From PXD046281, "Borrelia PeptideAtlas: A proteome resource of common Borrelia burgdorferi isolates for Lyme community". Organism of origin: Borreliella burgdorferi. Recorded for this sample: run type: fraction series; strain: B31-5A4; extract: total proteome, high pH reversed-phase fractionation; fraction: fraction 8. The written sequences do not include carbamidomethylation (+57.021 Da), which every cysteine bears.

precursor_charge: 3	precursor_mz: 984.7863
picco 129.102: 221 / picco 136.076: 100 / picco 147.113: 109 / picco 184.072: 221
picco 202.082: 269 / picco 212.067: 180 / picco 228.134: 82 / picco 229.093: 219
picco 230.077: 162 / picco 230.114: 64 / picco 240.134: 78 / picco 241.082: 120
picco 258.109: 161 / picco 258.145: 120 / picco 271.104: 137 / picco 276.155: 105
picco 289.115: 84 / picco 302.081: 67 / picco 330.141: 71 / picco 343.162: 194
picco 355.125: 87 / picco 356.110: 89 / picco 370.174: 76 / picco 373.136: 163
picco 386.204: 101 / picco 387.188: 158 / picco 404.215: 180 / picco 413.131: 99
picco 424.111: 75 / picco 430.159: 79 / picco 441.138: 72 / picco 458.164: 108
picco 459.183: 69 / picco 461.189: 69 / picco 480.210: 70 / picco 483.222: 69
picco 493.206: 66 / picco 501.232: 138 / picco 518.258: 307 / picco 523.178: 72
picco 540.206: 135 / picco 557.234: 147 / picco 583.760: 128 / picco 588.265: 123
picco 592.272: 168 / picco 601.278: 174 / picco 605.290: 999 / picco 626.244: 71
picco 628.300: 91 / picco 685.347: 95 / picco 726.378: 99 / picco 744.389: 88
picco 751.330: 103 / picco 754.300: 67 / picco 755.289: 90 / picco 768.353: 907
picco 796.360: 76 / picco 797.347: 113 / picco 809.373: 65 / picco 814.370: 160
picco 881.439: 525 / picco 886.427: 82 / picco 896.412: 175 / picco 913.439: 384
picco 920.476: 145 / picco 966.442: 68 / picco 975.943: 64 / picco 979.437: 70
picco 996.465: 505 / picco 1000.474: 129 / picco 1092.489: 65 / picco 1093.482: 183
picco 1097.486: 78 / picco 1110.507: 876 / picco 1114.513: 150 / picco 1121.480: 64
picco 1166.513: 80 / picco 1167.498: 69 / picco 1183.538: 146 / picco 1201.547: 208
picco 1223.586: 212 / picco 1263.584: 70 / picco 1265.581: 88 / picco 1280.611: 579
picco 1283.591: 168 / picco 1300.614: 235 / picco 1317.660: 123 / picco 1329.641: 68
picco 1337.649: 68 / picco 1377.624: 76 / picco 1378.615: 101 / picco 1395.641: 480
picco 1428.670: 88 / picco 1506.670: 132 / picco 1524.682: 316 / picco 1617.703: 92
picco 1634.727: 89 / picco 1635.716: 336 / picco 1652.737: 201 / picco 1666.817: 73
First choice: NNN[Deamidated]NVKEVSNSVQEDGLNDLYSNQEK (low, 45%); NNNN[Deamidated]VKEVSNSVQEDGLNDLYSNQEK (low, 40%); NN[Deamidated]NNVKEVSNSVQEDGLNDLYSNQEK (very low, 10%)
Observed mass: 2951.337 Da
Labelled peaks (best match): 147.113 -> y1 | 276.155 -> y2 | 404.215 -> y3 | 518.258 -> y4 | 605.290 -> y5 | 768.353 -> y6 | 881.439 -> y7 | 996.465 -> y8 | 1110.507 -> y9 | 1223.586 -> y10 | 1280.611 -> y11 | 1395.641 -> y12 | 1524.682 -> y13 | 1652.737 -> y14 | 229.093 -> b2 | 458.164 -> b4 | 557.234 -> b5 | 814.370 -> b7 | 913.439 -> b8 | 1000.474 -> b9 | 1114.513 -> b10 | 1201.547 -> b11 | 601.278 -> b11(2+) | 1300.614 -> b12 | 1428.670 -> b13 | 129.102 -> y1-H2O | 258.145 -> y2-H2O | 386.204 -> y3-H2O | 387.188 -> y3-NH3 | 501.232 -> y4-NH3 | 588.265 -> y5-NH3 | 751.330 -> y6-NH3 | 979.437 -> y8-NH3 | 1092.489 -> y9-H2O | 1093.482 -> y9-NH3 | 1263.584 -> y11-NH3 | 1377.624 -> y12-H2O | 1378.615 -> y12-NH3 | 1506.670 -> y13-H2O | 1634.727 -> y14-H2O | 1635.716 -> y14-NH3 | 212.067 -> b2-NH3 | 441.138 -> b4-NH3 | 540.206 -> b5-NH3 | 796.360 -> b7-H2O | 797.347 -> b7-NH3 | 896.412 -> b8-NH3 | 1097.486 -> b10-NH3 | 1183.538 -> b11-H2O | 592.272 -> b11-H2O(2+) | 1283.591 -> b12-NH3 | 184.072 -> SN-H2O internal | 202.082 -> SN internal | 228.134 -> VQ internal | 230.077 -> NN[Deamidated] internal | 230.114 -> QE-CO internal | 258.109 -> QE internal | 271.104 -> SNS-H2O internal | 289.115 -> SNS internal | 330.141 -> SNQ internal | 343.162 -> LND internal | 355.125 -> QED-H2O internal | 373.136 -> QED internal | 430.159 -> QEDG internal | 459.183 -> SNQE internal | 493.206 -> YSNQ internal | 136.076 -> Imm-Y